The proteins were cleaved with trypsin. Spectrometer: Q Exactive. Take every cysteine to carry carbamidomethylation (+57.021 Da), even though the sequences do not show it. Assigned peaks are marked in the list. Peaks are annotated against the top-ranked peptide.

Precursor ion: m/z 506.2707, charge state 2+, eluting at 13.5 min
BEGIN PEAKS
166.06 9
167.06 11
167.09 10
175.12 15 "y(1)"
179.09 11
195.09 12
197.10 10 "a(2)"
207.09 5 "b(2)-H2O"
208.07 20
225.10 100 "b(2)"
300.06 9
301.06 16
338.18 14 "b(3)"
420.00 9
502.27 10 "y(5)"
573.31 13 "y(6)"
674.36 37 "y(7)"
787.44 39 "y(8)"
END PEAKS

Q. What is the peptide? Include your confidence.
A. SHLTAGAQAR
Assignment confidence: 99%